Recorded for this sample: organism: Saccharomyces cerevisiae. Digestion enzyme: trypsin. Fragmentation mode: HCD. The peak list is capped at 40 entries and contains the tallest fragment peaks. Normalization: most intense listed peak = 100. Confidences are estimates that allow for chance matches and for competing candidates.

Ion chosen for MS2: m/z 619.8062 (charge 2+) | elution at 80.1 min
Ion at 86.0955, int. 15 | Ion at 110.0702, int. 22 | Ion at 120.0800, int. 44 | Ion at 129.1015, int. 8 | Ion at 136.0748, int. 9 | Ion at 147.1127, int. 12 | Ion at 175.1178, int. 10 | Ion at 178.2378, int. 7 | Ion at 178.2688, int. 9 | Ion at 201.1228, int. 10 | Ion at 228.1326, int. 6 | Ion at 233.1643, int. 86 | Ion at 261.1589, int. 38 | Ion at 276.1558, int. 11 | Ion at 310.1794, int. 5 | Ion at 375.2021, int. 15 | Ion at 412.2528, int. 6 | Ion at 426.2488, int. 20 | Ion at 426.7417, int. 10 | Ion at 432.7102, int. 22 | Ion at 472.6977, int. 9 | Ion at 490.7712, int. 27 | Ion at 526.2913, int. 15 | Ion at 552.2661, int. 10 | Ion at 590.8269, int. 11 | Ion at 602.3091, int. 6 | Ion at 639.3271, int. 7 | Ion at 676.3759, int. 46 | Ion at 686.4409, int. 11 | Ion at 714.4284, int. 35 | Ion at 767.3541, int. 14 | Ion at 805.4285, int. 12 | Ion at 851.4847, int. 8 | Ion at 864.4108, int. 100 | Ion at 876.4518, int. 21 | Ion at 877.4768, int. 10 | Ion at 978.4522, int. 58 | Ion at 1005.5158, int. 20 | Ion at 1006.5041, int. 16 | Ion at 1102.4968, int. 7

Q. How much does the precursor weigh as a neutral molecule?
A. Taking the proton mass 1.00728 off the m/z and then multiplying by 2 gives 1237.598 Da.

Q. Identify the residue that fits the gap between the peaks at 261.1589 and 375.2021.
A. The spacing of 114.0432 matches asparagine (N), whose residue mass is 114.0429.

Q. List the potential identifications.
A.
#1 FLNPSQFEEK (0.99)

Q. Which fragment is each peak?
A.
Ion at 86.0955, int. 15 imm. L/I | Ion at 110.0702, int. 22 ? | Ion at 120.0800, int. 44 imm. F | Ion at 129.1015, int. 8 y1-H2O | Ion at 136.0748, int. 9 ? | Ion at 147.1127, int. 12 y1 | Ion at 175.1178, int. 10 ? | Ion at 178.2378, int. 7 ? | Ion at 178.2688, int. 9 ? | Ion at 201.1228, int. 10 ? | Ion at 228.1326, int. 6 int(LN) | Ion at 233.1643, int. 86 a2 | Ion at 261.1589, int. 38 b2 | Ion at 276.1558, int. 11 y2 | Ion at 310.1794, int. 5 ? | Ion at 375.2021, int. 15 b3 | Ion at 412.2528, int. 6 ? | Ion at 426.2488, int. 20 ? | Ion at 426.7417, int. 10 ? | Ion at 432.7102, int. 22 y7++ | Ion at 472.6977, int. 9 ? | Ion at 490.7712, int. 27 ? | Ion at 526.2913, int. 15 ? | Ion at 552.2661, int. 10 y4 | Ion at 590.8269, int. 11 ? | Ion at 602.3091, int. 6 ? | Ion at 639.3271, int. 7 ? | Ion at 676.3759, int. 46 ? | Ion at 686.4409, int. 11 ? | Ion at 714.4284, int. 35 ? | Ion at 767.3541, int. 14 y6 | Ion at 805.4285, int. 12 ? | Ion at 851.4847, int. 8 ? | Ion at 864.4108, int. 100 y7 | Ion at 876.4518, int. 21 ? | Ion at 877.4768, int. 10 ? | Ion at 978.4522, int. 58 y8 | Ion at 1005.5158, int. 20 ? | Ion at 1006.5041, int. 16 ? | Ion at 1102.4968, int. 7 ?
Looks chimeric with: RPFLSLHEAEPVTGFR [z=3] - 175.1178: y1; 676.3759: y6; 714.4284: b6; 851.4847: b7; 876.4518: y8